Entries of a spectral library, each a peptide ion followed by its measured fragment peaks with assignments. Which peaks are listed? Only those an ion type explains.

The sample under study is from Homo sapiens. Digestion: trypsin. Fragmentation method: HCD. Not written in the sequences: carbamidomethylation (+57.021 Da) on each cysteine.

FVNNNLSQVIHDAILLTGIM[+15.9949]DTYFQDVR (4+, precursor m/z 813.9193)
120.082; 63 = immonium F | 136.077; 22 = immonium Y | 175.121; 26 = y1 | 219.151; 68 = a2 | 229.095; 9 = int. NN
247.146; 23 = b2 | 263.072; 30 = int. M[+15.9949]D | 274.190; 96 = y2 | 346.110; 13 = int. M[+15.9949]DT-18 | 364.120; 11 = int. M[+15.9949]DT
389.218; 22 = y3 | 456.225; 9 = y7-17^2+ | 517.278; 30 = y4 | 664.347; 100 = y5 | 702.360; 9 = b6
718.359; 14 = b13-17^2+ | 726.871; 37 = b13^2+ | 774.904; 13 = b14-17^2+ | 783.413; 33 = b14^2+ | 827.411; 76 = y6
831.444; 9 = b15-17^2+ | 839.956; 17 = b15^2+ | 928.460; 44 = y7 | 1025.476; 9 = y8-18 | 1043.488; 72 = y8
1126.527; 31 = y9-64 | 1190.527; 42 = y9 | 1565.814; 10 = b14
Reliability: almost certain, 99%

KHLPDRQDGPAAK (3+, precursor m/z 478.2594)
110.072; 18 = immonium H | 129.102; 82 = y1-18 | 130.087; 10 = y1-17 | 147.113; 20 = y1 | 218.149; 17 = y2
223.155; 30 = int. HL-28 | 249.134; 8 = b2-17 | 251.150; 60 = int. HL | 361.235; 7 = b3-18 | 379.245; 6 = b3
421.727; 20 = y8^2+ | 435.561; 74 = y12^3+ | 443.260; 23 = y5 | 472.257; 6 = precursor-18^3+ | 472.584; 39 = precursor-17^3+
519.257; 6 = y10-17^2+ | 524.273; 6 = b9^2+ | 527.768; 87 = y10^2+ | 584.310; 100 = y11^2+ | 608.312; 10 = b11^2+
612.273; 9 = int. PDRQD | 643.834; 10 = b12^2+ | 652.839; 86 = y12^2+ | 1037.510; 5 = y10-17 | 1054.524; 28 = y10
Reliability: almost certain, 99%